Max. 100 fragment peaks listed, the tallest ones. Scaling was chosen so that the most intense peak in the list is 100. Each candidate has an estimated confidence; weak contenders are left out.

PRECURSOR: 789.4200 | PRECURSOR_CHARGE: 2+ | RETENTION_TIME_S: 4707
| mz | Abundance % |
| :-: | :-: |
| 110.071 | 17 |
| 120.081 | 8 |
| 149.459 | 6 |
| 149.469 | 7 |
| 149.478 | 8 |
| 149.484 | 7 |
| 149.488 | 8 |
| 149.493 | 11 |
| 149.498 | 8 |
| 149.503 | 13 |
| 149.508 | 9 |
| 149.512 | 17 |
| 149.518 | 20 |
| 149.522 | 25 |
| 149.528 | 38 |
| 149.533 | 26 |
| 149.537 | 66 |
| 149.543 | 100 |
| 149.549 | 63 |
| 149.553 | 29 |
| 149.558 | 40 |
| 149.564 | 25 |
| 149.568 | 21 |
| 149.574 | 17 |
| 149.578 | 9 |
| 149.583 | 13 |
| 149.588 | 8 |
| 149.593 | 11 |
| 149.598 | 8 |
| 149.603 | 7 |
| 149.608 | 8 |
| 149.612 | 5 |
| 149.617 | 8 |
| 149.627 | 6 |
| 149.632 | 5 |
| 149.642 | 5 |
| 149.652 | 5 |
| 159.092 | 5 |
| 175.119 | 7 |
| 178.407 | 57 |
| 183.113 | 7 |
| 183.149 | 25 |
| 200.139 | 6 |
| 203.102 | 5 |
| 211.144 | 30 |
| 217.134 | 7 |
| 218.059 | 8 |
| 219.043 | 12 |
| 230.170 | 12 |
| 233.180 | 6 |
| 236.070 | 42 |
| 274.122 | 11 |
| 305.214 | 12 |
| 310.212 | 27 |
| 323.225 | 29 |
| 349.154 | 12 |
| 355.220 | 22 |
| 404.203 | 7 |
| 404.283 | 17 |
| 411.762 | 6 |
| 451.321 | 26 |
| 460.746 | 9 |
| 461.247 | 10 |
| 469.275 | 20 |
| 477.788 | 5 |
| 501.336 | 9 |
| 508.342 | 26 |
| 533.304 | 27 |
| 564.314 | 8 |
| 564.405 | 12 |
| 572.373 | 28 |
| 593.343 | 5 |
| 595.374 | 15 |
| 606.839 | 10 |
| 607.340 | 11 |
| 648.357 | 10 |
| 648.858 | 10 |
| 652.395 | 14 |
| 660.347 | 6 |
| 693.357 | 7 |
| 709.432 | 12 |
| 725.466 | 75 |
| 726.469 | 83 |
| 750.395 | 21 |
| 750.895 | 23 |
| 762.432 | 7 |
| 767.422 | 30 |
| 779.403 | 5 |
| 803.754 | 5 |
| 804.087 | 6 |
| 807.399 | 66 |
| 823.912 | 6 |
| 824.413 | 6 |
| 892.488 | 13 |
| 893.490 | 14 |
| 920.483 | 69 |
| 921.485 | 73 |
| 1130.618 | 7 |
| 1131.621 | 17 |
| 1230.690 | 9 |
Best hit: [TMTpro]-VC[Carbamidomethyl]ENIPIVLC[Carbamidomethyl]G (90%)
Mods: a TMTpro tag on the N-terminus, carbamidomethylation on C2 and carbamidomethylation on C10
Formula: C62[13C]7H117N15[15N]2O20S2
Precursor error: -1.5 ppm
Intensity explained: 19%
Backbone bonds with an ion: 8 of 10
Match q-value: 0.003
Protein match: GTP-binding nuclear protein Ran (RAN, P62826)
Location: 111-121
Measured neutral mass: 1576.825 Da
Cleavage: one end was not made by the enzyme
Order not fixed by the main ion series: P6-I7, C10-G11
Fragment assignments: 218.059 y2-H2O; 236.070 y2; 305.214 tag ion; 349.154 y3; 404.283 b1; 564.314 b2; 693.357 b3; 779.403 a4; 807.399 b4; 892.488 a5; 893.490 a5 iso1; 920.483 b5; 921.485 b5 iso1; 1130.618 b7

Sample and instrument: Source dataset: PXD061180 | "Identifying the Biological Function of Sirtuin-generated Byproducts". The analysed material came from Homo sapiens. The digesting enzyme was trypsin. Which instrument and fragmentation? Orbitrap Fusion Lumos and HCD.